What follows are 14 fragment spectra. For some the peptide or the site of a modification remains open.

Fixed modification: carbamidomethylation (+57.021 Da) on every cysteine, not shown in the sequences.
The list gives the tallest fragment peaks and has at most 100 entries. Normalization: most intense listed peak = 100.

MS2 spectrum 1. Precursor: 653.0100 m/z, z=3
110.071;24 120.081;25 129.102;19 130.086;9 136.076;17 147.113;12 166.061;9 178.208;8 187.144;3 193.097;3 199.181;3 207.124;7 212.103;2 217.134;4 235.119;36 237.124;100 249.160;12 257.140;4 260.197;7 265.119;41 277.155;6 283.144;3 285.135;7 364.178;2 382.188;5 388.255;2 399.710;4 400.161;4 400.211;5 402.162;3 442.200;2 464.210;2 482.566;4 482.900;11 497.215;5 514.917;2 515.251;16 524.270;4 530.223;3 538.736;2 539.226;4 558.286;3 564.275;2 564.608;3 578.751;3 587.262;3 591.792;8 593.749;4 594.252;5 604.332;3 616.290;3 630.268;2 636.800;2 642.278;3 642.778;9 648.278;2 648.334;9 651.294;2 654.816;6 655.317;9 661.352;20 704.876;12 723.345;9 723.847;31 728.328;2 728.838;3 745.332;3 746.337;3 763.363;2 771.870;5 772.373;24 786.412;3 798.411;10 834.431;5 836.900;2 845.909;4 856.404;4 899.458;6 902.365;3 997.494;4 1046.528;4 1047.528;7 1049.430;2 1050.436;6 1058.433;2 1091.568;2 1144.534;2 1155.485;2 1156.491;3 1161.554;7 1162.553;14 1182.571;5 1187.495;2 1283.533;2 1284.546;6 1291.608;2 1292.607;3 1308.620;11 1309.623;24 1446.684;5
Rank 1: no reliable match

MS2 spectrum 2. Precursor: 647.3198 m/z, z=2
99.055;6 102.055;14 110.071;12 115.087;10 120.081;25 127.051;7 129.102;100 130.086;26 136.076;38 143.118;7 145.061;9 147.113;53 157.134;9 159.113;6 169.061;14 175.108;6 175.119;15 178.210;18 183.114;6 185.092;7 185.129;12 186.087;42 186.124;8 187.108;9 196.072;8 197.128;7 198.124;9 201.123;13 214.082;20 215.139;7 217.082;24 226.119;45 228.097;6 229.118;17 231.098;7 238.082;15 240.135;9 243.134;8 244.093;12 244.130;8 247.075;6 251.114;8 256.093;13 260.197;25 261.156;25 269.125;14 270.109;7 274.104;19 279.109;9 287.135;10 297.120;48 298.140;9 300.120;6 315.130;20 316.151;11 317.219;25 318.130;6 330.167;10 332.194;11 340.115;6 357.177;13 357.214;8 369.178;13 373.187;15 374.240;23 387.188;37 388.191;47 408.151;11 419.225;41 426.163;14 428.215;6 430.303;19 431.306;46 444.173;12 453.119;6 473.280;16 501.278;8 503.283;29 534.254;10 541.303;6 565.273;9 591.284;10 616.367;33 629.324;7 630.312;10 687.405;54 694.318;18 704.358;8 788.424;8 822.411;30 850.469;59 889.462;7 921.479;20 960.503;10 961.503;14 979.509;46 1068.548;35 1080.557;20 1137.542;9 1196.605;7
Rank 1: unknown

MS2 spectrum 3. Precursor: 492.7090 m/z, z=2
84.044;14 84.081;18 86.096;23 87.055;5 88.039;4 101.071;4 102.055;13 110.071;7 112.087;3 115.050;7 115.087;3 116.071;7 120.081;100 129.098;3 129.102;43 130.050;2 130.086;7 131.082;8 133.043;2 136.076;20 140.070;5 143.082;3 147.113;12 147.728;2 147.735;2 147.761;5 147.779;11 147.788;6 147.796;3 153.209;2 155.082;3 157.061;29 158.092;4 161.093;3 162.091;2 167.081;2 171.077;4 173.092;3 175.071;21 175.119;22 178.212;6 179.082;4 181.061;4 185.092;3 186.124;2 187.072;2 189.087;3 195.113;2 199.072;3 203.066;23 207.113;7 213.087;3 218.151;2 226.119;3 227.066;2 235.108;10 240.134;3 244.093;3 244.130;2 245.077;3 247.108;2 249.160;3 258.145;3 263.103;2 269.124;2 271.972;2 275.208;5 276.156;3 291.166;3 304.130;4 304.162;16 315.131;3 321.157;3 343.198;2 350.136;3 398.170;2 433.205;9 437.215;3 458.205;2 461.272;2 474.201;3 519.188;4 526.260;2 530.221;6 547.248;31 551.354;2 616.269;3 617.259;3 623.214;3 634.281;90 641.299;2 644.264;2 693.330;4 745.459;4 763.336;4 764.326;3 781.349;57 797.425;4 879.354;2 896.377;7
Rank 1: unknown

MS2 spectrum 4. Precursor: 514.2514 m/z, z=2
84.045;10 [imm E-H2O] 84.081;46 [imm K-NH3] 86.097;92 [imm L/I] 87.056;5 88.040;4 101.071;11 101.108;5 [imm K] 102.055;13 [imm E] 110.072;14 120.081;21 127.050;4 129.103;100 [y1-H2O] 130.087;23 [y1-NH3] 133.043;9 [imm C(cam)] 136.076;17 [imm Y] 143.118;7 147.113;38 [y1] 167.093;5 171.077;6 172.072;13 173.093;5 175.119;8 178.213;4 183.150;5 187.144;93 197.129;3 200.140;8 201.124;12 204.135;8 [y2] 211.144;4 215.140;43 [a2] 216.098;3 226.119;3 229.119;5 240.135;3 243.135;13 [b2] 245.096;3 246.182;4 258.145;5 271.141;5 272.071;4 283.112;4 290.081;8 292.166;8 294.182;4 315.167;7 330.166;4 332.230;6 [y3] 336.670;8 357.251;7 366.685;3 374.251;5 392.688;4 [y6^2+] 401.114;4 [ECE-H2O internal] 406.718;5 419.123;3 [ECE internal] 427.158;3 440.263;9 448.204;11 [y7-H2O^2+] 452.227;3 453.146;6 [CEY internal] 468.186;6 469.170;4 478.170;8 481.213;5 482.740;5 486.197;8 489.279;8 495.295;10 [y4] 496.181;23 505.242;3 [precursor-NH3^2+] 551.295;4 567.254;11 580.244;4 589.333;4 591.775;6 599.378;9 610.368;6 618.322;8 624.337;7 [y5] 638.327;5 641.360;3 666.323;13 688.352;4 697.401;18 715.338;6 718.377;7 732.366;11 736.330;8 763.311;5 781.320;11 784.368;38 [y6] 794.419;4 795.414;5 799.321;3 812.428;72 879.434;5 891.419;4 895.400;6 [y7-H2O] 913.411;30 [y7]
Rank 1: IECEYKGK via the M+1 peak
Confidence in the match: secure, 99%

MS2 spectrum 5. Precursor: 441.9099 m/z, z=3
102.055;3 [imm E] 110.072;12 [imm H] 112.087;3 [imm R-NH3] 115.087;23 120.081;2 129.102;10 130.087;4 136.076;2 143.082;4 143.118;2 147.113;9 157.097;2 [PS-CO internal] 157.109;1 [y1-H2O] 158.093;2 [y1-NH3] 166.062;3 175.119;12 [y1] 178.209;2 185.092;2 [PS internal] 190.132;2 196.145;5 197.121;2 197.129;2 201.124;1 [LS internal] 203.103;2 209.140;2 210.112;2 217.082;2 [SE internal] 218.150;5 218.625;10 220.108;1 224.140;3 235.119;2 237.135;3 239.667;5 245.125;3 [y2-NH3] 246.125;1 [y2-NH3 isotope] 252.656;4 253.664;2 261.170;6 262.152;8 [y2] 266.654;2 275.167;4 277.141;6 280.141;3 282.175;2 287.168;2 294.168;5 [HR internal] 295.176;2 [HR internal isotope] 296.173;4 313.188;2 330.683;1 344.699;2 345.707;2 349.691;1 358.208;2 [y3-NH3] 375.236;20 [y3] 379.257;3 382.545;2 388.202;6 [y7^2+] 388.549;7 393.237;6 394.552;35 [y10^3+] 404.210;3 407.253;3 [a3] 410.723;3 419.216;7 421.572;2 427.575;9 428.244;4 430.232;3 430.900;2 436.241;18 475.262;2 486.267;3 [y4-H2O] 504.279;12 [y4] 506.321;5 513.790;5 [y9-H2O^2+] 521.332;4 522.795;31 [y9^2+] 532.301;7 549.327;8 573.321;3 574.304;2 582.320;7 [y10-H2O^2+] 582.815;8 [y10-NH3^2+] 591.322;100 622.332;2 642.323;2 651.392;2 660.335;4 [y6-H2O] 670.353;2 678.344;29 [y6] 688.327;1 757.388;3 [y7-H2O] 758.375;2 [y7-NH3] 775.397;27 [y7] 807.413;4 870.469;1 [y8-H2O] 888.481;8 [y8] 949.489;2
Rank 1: (+42.01)-VHRIPSSELSR via the M+1 peak
Confidence in the match: secure, 99%

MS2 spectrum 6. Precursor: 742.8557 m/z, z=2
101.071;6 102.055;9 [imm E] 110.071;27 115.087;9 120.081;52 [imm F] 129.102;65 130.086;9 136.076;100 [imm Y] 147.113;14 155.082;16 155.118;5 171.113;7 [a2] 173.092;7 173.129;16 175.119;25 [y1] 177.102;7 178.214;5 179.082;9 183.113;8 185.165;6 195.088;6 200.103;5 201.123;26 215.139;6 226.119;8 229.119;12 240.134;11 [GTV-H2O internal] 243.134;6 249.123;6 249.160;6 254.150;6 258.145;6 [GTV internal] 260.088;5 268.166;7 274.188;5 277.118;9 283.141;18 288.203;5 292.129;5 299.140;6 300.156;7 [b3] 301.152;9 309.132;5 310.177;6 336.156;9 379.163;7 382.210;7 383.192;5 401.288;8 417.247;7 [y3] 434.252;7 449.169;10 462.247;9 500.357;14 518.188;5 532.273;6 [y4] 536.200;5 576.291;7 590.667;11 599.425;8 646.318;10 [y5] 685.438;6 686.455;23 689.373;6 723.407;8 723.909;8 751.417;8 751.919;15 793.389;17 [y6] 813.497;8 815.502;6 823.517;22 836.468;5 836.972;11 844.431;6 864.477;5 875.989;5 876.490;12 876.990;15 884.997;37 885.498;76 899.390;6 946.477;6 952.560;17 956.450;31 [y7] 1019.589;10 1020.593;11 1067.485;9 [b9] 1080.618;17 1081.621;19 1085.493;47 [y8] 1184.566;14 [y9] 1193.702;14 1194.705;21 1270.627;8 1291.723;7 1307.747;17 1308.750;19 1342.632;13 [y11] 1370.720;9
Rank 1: (+42.01)-VGTVEYFNDIER via the M+1 peak
Confidence in the match: secure, 99%

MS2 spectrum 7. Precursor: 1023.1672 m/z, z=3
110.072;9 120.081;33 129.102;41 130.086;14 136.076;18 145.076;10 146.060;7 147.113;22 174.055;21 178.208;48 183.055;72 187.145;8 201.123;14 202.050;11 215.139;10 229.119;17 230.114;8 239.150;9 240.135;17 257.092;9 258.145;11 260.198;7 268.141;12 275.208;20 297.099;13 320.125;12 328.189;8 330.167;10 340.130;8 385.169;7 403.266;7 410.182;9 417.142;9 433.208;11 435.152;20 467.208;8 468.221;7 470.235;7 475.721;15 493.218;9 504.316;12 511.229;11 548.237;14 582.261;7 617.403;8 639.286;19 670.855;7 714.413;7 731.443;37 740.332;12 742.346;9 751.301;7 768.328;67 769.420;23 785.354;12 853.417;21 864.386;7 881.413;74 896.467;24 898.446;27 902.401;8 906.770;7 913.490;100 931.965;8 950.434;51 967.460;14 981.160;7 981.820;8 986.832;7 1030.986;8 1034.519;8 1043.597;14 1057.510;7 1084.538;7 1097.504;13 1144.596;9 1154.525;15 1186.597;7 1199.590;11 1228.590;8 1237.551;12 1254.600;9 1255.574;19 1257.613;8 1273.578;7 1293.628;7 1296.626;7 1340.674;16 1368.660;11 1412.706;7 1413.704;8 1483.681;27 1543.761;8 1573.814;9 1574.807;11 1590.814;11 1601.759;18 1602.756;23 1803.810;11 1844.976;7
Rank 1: not identified

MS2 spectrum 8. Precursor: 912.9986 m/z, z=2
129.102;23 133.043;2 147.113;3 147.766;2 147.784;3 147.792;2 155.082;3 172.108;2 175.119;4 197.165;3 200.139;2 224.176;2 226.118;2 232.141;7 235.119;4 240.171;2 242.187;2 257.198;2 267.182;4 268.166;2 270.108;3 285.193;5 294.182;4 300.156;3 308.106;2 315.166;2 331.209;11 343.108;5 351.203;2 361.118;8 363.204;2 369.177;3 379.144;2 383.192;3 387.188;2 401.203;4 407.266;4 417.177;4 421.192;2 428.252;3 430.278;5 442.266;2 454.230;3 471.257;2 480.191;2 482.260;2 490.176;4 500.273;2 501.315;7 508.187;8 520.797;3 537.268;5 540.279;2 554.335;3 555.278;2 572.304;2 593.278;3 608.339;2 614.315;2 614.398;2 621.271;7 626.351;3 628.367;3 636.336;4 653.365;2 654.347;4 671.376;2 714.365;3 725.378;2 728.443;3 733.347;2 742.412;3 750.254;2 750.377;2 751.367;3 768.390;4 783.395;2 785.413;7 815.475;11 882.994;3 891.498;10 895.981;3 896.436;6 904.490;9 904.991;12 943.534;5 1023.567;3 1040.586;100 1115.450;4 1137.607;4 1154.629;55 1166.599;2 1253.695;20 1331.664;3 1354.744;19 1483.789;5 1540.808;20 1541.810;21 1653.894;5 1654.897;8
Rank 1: unidentified

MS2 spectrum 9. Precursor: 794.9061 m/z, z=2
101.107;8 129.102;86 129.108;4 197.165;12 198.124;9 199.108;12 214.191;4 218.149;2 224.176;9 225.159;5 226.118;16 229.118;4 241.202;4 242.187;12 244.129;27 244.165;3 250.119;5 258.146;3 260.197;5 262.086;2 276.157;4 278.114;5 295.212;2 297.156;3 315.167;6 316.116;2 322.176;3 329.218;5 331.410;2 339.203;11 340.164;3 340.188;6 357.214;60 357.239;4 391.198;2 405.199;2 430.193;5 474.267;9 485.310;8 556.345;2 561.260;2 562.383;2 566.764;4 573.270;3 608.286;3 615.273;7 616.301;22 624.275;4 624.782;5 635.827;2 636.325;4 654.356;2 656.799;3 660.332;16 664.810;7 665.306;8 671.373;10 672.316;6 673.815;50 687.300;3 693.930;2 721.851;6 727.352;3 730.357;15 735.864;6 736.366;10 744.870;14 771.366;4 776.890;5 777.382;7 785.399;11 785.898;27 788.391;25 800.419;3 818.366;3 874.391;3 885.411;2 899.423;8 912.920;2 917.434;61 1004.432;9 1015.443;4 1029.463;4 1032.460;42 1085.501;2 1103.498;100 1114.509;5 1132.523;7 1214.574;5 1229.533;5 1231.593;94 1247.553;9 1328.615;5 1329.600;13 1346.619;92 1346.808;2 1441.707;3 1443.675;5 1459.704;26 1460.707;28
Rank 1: none found

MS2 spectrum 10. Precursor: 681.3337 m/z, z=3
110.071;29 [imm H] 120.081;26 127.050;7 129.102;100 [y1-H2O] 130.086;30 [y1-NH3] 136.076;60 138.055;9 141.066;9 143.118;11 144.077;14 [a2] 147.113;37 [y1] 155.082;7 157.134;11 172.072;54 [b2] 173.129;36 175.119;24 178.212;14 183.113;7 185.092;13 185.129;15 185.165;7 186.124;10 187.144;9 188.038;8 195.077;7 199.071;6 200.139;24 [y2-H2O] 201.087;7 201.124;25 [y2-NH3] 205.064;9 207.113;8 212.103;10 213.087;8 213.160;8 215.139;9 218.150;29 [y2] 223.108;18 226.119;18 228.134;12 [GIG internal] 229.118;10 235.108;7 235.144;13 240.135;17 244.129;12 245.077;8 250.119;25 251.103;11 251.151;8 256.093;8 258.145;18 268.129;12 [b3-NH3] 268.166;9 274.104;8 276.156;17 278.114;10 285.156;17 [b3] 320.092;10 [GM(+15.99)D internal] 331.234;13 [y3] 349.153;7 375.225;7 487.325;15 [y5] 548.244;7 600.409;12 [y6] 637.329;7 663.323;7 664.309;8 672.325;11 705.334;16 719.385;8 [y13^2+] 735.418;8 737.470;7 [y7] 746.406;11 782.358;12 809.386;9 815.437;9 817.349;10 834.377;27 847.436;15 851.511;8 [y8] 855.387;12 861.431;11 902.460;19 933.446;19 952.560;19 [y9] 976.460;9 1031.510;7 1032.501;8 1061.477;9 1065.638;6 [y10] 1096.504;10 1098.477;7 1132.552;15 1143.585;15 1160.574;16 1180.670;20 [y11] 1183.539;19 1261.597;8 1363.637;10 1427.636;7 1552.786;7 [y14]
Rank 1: NGIGM(+15.99)DEQDLTNHLGVIAK via the M+1 peak
Confidence in the match: outside chance, 35%
Other possibilities: NGIGM(+15.99)DEQ(+0.98)DLTNHLGVIAK (outside chance, 30%); N(+0.98)GIGM(+15.99)DEQDLTNHLGVIAK (outside chance, 20%)
Either deamidation, or the instrument picked a heavier isotope.

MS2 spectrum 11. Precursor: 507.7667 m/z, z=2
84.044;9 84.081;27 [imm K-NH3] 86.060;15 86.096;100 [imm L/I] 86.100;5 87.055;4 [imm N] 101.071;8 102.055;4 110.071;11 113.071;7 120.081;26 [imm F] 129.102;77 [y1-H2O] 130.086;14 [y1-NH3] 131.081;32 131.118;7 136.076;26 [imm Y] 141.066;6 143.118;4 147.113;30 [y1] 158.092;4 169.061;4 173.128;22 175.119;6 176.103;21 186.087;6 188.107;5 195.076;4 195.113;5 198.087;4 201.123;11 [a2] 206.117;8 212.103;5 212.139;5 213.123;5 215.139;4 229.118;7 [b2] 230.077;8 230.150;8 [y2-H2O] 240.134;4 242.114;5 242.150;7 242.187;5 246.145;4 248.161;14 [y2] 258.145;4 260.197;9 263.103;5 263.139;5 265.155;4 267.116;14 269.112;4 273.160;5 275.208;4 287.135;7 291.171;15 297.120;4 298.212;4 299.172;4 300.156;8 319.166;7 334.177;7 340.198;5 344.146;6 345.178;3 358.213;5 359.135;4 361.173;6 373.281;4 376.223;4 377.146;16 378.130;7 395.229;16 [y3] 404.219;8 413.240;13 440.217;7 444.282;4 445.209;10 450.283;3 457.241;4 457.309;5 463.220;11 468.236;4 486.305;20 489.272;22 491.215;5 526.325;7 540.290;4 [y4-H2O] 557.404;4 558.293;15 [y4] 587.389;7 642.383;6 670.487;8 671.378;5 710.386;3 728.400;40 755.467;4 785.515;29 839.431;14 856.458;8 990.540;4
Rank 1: IN(+0.98)LNYFTK via the M+1 peak
Confidence in the match: favoured, 70%
Other possibilities: IN(+0.98)LN(+0.98)YFTK (outside chance, 20%)
Either deamidation, or the instrument picked a heavier isotope.

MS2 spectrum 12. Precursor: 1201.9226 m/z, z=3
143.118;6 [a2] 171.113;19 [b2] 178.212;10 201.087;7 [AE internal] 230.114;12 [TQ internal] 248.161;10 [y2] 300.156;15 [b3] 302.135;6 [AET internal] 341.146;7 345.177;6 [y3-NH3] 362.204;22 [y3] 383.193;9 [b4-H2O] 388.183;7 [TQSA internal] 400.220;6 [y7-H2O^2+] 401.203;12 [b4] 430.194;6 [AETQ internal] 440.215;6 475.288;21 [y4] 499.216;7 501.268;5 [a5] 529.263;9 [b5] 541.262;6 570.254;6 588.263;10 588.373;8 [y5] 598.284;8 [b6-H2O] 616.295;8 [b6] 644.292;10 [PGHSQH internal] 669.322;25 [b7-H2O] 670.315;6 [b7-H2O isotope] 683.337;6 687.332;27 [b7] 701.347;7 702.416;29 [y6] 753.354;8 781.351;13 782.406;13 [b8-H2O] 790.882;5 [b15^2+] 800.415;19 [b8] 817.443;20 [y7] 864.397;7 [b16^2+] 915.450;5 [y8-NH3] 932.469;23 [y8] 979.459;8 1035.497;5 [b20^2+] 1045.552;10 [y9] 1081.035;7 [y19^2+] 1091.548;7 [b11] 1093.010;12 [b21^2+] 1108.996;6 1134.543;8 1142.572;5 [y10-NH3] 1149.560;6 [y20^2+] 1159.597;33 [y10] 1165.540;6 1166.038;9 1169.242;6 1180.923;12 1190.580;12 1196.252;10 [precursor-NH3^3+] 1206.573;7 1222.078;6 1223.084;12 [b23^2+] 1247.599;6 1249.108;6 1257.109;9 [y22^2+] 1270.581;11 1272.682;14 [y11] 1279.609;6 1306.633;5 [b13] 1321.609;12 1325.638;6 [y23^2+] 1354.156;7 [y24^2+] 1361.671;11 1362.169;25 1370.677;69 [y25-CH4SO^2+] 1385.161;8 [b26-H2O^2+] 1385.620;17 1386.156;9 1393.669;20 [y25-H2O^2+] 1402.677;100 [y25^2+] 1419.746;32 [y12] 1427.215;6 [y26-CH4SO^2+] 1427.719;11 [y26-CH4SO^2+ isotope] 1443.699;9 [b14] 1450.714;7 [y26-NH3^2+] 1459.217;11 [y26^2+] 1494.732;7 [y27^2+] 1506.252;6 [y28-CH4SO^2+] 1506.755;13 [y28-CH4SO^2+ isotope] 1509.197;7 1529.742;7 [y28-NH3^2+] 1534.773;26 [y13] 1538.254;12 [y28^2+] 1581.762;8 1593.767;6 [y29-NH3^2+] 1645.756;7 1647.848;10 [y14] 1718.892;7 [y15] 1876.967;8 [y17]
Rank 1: VAETQSAIPGHSQHHM(+15.99)GTAIDFINIDDNLLNTK
Confidence in the match: secure, 99%

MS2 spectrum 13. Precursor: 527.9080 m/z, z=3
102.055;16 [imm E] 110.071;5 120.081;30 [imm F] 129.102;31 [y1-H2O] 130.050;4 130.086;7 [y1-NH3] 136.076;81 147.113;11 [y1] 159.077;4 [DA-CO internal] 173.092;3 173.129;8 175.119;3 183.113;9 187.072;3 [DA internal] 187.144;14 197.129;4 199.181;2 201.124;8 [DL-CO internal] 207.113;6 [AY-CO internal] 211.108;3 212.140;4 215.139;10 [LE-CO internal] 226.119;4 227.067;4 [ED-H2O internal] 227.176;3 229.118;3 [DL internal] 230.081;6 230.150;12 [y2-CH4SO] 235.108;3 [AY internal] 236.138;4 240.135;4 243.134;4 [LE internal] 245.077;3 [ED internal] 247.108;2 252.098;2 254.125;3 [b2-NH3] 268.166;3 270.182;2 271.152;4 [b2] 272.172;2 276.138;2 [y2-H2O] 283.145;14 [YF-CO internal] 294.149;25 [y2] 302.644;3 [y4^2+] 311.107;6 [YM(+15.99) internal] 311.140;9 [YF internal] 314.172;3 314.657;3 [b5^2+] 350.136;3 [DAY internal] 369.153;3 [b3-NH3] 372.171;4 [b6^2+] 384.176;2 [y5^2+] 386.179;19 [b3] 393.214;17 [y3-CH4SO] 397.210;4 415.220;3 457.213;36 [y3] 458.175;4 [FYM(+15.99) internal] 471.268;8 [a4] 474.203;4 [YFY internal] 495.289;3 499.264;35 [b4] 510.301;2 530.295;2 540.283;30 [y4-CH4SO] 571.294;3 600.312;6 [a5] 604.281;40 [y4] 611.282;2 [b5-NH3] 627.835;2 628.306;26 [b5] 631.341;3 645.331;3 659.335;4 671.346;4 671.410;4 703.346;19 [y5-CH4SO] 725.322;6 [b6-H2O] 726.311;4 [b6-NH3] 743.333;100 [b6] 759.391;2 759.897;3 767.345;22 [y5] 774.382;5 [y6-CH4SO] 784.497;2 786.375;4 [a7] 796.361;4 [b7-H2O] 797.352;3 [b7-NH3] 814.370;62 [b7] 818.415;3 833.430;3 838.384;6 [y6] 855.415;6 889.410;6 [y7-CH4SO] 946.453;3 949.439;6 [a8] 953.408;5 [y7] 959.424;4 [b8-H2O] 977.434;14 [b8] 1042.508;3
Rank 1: NRDLEDAYFYM(+15.99)K via the M+1 peak
Confidence in the match: secure, 99%

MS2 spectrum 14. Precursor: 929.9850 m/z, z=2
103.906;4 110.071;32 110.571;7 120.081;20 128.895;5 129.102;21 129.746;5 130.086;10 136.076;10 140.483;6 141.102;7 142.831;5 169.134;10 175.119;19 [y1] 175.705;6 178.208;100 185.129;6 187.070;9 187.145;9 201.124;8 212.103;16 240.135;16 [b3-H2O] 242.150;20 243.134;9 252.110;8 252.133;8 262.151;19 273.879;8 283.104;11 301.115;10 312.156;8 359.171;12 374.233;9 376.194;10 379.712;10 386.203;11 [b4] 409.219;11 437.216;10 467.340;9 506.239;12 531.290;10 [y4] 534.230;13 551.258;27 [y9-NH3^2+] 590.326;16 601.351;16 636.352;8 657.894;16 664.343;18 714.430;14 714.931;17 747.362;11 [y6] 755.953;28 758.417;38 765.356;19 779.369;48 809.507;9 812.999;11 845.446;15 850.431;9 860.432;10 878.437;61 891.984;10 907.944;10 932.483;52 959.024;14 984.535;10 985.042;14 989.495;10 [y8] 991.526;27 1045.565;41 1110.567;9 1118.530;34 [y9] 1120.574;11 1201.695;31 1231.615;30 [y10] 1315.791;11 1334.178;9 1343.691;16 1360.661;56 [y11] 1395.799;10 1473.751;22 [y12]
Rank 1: GSIQIEIEQ(+0.98)LTDEINR
Confidence in the match: probable, 90%

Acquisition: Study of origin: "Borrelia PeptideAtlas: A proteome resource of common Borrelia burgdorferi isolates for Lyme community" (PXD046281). The sample was obtained from Borreliella burgdorferi. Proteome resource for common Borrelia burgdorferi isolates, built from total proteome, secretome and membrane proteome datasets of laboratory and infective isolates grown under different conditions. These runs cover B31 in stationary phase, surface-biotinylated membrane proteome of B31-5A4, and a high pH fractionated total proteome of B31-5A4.